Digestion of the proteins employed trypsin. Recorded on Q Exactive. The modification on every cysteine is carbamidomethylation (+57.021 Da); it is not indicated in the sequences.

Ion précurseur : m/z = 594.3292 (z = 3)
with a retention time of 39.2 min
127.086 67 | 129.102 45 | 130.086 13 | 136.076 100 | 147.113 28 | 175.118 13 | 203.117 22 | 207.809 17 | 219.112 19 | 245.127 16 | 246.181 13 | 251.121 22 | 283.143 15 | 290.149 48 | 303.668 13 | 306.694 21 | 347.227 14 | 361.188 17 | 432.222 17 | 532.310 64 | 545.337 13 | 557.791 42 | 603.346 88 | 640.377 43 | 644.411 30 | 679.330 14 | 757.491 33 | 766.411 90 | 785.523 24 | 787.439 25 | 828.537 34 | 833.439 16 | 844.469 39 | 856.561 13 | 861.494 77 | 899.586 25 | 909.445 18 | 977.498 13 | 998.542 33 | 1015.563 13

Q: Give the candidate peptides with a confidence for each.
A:
1. VGDRVLFGK(+43.01)YAGQTVK	90%

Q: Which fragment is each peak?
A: a2 = 129.10; y1-NH3 = 130.09; Y immonium = 136.08; y1 = 147.11; y2 = 246.18; y3 = 347.23; y5 = 532.31; y6 = 603.35; b6 = 640.38; y7 = 766.41; b7 = 787.44; b8 = 844.47; y9-NH3 = 977.50; b9-NH3 = 998.54; b9 = 1015.56

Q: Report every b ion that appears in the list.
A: b6, b7, b8 and b9.

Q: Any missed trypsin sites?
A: 1: after R4.

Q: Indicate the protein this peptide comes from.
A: Co-chaperonin GroES (groES, Q9ZFE1, Burkholderia cepacia), residues 61 to 76; it is shared, with other genes numbering 1.